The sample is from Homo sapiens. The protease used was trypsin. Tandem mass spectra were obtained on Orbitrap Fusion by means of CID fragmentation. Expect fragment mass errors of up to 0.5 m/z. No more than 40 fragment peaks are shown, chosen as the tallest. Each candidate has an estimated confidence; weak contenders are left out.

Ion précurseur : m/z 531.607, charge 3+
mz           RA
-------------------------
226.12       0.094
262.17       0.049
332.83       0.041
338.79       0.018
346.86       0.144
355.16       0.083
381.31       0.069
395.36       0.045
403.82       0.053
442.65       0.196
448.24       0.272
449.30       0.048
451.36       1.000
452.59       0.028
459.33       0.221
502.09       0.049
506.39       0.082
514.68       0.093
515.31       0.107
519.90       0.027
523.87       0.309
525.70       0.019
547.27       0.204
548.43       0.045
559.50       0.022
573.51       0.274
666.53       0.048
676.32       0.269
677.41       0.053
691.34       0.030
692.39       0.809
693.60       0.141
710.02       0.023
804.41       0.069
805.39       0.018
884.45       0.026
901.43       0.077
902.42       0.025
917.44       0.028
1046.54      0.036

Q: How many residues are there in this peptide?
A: It contains 10 residues.

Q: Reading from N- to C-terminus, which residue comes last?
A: Arginine, i.e. R.

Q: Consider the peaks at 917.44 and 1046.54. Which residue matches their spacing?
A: The gap comes to 129.10. The residue that fits is glutamate (E), residue mass 129.04.

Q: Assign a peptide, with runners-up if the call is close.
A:
  [TMT6plex]-EFWPQEVWSR - 99%

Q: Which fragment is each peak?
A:
y2 262.17
y3 448.24
y4 547.27
y5 676.32
y6 804.41
y7 901.43
y7²⁺ 451.36
b2 506.39
b3 692.39
b3²⁺ 346.86
b5 917.44
b5²⁺ 459.33
b6 1046.54
b6²⁺ 523.87
b7²⁺ 573.51
b8²⁺ 666.53
b9²⁺ 710.02
y7-NH3 884.45
b6-H2O²⁺ 514.68
y7-NH3²⁺ or y7-H2O²⁺ 442.65
y3 iso1 449.30
y4 iso1 548.43
y5 iso1 677.41
y6 iso1 805.39
y7 iso1 902.42

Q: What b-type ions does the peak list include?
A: b2, b3, b5, b6, b7, b8 and b9.

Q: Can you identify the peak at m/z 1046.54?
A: The m/z 1046.54 peak is b6, meaning the first 6 residues (EFWPQE), charge 1+.

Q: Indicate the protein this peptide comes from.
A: Squalene synthase (FDFT1, P37268), residues 229 to 238.

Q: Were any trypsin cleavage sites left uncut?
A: There are none.